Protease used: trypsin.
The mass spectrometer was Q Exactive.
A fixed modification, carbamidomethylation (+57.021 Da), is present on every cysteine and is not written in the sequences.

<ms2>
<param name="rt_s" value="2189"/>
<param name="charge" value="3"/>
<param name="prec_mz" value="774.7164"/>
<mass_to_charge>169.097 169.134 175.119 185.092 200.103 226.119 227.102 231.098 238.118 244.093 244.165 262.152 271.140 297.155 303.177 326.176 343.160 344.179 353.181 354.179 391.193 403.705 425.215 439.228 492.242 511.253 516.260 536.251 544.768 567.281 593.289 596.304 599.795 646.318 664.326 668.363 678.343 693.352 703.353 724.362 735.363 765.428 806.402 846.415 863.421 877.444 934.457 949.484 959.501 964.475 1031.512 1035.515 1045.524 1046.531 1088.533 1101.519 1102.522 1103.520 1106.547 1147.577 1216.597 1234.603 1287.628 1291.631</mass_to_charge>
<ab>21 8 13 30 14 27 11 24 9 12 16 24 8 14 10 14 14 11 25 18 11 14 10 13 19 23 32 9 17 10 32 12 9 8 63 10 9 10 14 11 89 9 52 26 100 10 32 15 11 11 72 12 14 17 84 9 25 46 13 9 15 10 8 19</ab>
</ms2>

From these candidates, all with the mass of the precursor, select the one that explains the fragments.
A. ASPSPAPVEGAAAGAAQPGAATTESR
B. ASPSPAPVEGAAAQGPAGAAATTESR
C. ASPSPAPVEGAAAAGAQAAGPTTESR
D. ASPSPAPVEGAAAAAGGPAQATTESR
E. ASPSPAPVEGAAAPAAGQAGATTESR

B: ASPSPAPVEGAAAQGPAGAAATTESR. Compare the matched b and y ions: 17 for A, 24 for B, 15 for C, 14 for D and 13 for E.

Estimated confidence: 99%
Peak identities: y9 (863.421) | y7 (735.363) | y12 (1088.533) | y11 (1031.512) | y6 (664.326) | y8 (806.402) | y10 (934.457) | y5 (593.289) | y11++ (516.260) | internal SP (185.092) | internal GPA (226.119) | internal PSPA (353.181) | y2 (262.152) | internal TE (231.098) | b6 (511.253) | internal PA (169.097) | y4 (492.242) | b15 (1291.631) | internal AQGP (354.179) | y12++ (544.768) | y13 (1216.597) | y8++ (403.705) | b4 (343.160) | internal PAGA (297.155) | internal AQ (200.103) | b13 (1106.547) | y1 (175.119) | internal PAGAAA (439.228) | b12 (1035.515) | b11 (964.475) | y3 (391.193) | b14 (1234.603) | y12-NH3++ (536.251) | b3-H2O (238.118) | y13-H2O++ (599.795) | internal AAQ (271.140) | y14 (1287.628) | y6-H2O (646.318)